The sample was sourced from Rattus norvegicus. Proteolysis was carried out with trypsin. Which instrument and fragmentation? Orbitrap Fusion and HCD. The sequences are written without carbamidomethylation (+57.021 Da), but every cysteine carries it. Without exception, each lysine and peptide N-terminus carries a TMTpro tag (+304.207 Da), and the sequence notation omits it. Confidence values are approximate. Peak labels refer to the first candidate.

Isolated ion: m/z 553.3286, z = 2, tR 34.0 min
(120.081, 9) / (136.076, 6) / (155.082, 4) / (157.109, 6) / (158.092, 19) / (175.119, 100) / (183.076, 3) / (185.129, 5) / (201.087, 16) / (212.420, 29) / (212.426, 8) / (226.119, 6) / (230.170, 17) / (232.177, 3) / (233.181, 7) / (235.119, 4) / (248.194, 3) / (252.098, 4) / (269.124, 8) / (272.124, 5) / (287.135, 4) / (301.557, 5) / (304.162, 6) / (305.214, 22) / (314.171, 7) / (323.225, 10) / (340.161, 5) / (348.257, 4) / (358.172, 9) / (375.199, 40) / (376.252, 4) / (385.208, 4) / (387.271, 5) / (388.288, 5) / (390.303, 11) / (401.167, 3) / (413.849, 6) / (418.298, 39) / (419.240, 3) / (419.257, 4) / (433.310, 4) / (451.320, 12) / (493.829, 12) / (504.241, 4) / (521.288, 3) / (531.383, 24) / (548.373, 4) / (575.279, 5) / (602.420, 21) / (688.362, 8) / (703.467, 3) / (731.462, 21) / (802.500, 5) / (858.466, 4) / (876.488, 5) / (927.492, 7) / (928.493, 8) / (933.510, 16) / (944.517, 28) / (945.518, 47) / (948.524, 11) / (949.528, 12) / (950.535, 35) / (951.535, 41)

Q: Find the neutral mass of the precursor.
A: 1104.643 Da = 2 × (m/z − 1.00728).

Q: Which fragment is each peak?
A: 175.119 -> y1, 304.162 -> y2, 375.199 -> y3, 504.241 -> y4, 575.279 -> y5, 688.362 -> y6, 418.298 -> b1, 531.383 -> b2, 602.420 -> b3, 731.462 -> b4, 802.500 -> b5, 157.109 -> y1-H2O, 158.092 -> y1-NH3, 287.135 -> y2-NH3, 358.172 -> y3-NH3, 390.303 -> a1, 703.467 -> a4, 272.124 -> int(AEA), 314.171 -> int(LAE), 385.208 -> int(LAEA), 401.167 -> int(AEAE), 305.214 -> intact tag

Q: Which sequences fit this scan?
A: LLAEAER
Probability: 0.85
Lower-ranked matches: ILAEAER [0.10]
The I/L forms fit the peaks equally well.